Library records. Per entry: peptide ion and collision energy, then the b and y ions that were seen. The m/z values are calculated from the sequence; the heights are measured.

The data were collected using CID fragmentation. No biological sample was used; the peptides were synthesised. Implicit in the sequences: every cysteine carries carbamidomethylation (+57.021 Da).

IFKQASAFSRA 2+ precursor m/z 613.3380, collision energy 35
246.156	2	y2
261.160	4	b2
276.150	5	y5++
294.679	1	b5++
333.188	6	y3
389.255	5	b3
447.248	3	b8++
480.257	14	y4
483.262	75	y9++
490.764	3	b9++
517.313	25	b4
551.294	16	y5
556.796	29	y10++
568.814	100	b10++
588.350	12	b5
638.326	31	y6
675.382	3	b6
709.363	47	y7
746.420	4	b7
837.421	63	y8
893.488	3	b8
965.516	14	y9
980.520	1	b9

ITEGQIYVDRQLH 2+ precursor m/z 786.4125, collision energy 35
269.161	6	y2
344.182	1	b3
397.219	2	y3
522.285	2	y8++
529.262	11	b5
553.320	51	y4
586.315	2	y9++
614.825	39	y10++
642.346	12	b6
652.336	13	b11++
668.347	41	y5
679.347	40	y11++
708.878	9	b12++
729.870	29	y12++
767.416	34	y6
805.409	6	b7
904.477	7	b8
930.479	92	y7
1019.504	14	b9
1043.563	36	y8
1171.622	3	y9
1175.605	8	b10
1228.643	10	y10
1303.664	15	b11
1357.686	6	y11
1416.748	100	b12

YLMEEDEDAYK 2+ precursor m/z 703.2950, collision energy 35
277.155	31	b2
310.176	4	y2
381.213	4	y3
408.195	6	b3
496.240	6	y4
537.238	8	b4
565.221	36	y9++
621.763	5	y10++
625.283	7	y5
666.280	5	b5
740.310	21	y6
781.307	3	b6
869.352	35	y7
910.350	2	b7
998.395	49	y8
1025.377	3	b8
1096.414	3	b9
1129.435	100	y9
1242.519	4	y10
1259.477	4	b10

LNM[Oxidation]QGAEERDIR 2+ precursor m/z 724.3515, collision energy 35
288.203	100	y2
403.230	2	y3
559.331	6	y4
560.250	2	b5
688.374	9	y5
760.329	1	b7
1160.500	96	b10
1273.584	3	b11

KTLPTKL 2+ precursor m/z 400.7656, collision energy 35
132.102	10	y1
230.150	8	b2
260.197	7	y2
271.171	1	b5++
286.194	4	y5++
335.218	7	b6++
336.718	2	y6++
343.234	24	b3
361.245	16	y3
440.287	5	b4
458.297	57	y4
541.334	31	b5
571.381	43	y5
669.429	31	b6
672.429	100	y6

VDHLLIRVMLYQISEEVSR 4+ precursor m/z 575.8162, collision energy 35
175.119	1	y1
245.635	1	y4++
262.151	7	y2
310.156	2	y5++
346.211	2	b6++
353.672	16	y6++
361.219	15	y3
410.214	8	y7++
451.929	2	b11+++
465.246	1	b4
473.795	1	b8++
474.243	2	y8++
490.262	23	y4
494.615	27	b12+++
532.309	39	b13+++
537.284	2	y13+++
539.315	3	b9++
555.775	16	y9++
561.320	65	b14+++
595.858	8	b10++
604.334	3	b15+++
619.305	27	y5
647.349	12	b16+++
650.368	1	y16+++
677.837	21	y11++
680.371	8	b17+++
696.054	2	y17+++
706.337	45	y6
709.382	6	b18+++
727.371	3	y12++
734.396	2	y18+++
741.419	100	b12++
797.961	45	b13++
819.421	13	y7
841.477	8	b14++
905.998	6	b15++
970.519	5	b16++

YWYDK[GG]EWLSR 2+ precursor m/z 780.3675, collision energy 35
262.151	19	y2
350.150	41	b2
375.235	21	y3
466.751	3	y6++
513.213	7	b3
524.265	2	y7++
561.314	36	y4
593.254	2	b7++
605.796	41	y8++
628.240	11	b4
649.796	6	b8++
690.357	41	y5
693.312	4	b9++
698.836	29	y9++
870.378	15	b5
932.495	32	y6
999.421	17	b6
1047.522	46	y7
1185.500	14	b7
1210.585	100	y8
1298.584	26	b8
1385.616	13	b9